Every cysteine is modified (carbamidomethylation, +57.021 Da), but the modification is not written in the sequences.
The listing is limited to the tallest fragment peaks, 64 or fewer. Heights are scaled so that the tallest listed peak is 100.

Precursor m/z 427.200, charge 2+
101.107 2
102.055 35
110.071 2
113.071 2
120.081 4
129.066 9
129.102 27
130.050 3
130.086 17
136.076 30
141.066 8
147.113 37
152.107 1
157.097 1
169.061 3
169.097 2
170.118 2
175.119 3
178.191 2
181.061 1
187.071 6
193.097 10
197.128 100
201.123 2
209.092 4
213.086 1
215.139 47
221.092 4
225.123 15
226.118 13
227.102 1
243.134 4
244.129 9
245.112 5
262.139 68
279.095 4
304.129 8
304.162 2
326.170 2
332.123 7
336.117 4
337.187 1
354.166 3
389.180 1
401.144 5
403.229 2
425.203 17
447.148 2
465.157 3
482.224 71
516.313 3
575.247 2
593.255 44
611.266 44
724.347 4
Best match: ELEGYDK
Estimated probability: 0.99
Competing matches: none close
Formula: C37H56N8O15
Intensity explained: 72%
Bonds covered: 6 of 6
Residues whose order the peaks leave open: none
Ions assigned:
y1	147.113
y2	262.139
y3	425.203
y4	482.224
y5	611.266
y6	724.347
b2	243.134
y1-H2O	129.102
y1-NH3	130.086
y2-H2O	244.129
y2-NH3	245.112
y5-H2O	593.255
b2-H2O	225.123
b3-H2O	354.166
a1	102.055
a2	215.139
internal EG-H2O	169.061
internal EG	187.071
internal GY-CO	193.097
internal GY	221.092
internal GYD	336.117
immonium K	101.107
immonium Y	136.076

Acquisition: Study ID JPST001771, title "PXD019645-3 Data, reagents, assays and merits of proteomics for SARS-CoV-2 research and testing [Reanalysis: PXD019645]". Sample conditions: material: cells. The protease here was trypsin. The mass spectrometer was Orbitrap Fusion Lumos.